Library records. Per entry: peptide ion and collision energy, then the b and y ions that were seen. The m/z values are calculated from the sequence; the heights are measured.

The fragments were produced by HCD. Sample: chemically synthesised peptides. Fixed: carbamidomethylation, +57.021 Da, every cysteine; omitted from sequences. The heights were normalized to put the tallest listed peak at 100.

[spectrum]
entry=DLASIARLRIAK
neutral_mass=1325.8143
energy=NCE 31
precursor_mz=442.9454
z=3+
m/e       Abund     Ion
=============================
147.113   1         y1
229.118   8         b2
470.824   2         y8++
514.340   21        y9++
549.859   100       y10++
606.401   2         y11++

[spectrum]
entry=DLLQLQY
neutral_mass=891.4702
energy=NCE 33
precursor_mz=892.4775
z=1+
m/e       Abund     Ion
=============================
182.081   2         y1
229.118   100       b2
310.140   20        y2
342.202   88        b3
423.224   7         y3
470.261   67        b4
551.282   4         y4
583.345   27        b5
711.404   2         b6

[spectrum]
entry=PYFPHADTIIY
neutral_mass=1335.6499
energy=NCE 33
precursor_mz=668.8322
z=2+
m/e       Abund     Ion
=============================
182.081   62        y1
261.123   32        b2
295.165   46        y2
321.655   5         b5++
357.174   5         b6++
408.192   14        b3
414.687   41        b7++
465.211   100       b8++
521.753   9         b9++
642.303   16        b5
713.341   22        b6
828.367   19        b7
929.415   68        b8
1042.499  60        b9
1076.541  3         y9
1155.583  8         b10

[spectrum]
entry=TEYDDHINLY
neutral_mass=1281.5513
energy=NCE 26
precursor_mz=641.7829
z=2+
m/e       Abund     Ion
=============================
182.081   42        y1
231.098   84        b2
295.165   20        y2
394.161   2         b3
409.208   2         y3
494.704   27        b8++
509.188   2         b4
526.738   3         y8++
551.246   13        b9++
659.351   4         y5
761.274   8         b6
774.378   6         y6
874.358   12        b7
889.405   17        y7
988.401   56        b8
1052.468  100       y8
1101.485  40        b9
1181.511  4         y9

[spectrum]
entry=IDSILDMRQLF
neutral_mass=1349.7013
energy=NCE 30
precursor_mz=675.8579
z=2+
m/e       Abund     Ion
=============================
166.086   32        y1
229.118   38        b2
279.170   9         y2
316.150   58        b3
429.234   17        b4
563.330   13        y4
694.370   47        y5
809.397   56        y6
922.482   100       y7
944.487   8         b8
1035.566  18        y8
1072.546  18        b9
1122.598  41        y9
1185.630  6         b10
1237.625  19        y10

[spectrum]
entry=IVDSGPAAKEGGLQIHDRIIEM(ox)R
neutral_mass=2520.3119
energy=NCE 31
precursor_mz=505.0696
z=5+
m/e       Abund     Ion
=============================
175.119   19        y1
213.160   52        b2
322.154   16        y2
362.522   8         y8+++
400.217   5         y9+++
417.237   19        y6++
474.750   16        y7++
499.605   7         y12+++
518.612   8         y13+++
543.280   55        y8++
569.293   14        b6
599.822   55        y9++
604.325   22        y15+++
628.004   21        y16+++
651.683   42        y17+++
663.851   44        y10++
677.365   6         y5
684.034   81        y18+++
703.041   100       y19+++
720.393   7         y11++
732.051   84        y20+++
748.904   12        y12++
770.394   65        y21+++
777.414   60        y13++
841.936   79        y14++
905.983   43        y15++
941.502   30        y16++
977.020   9         y17++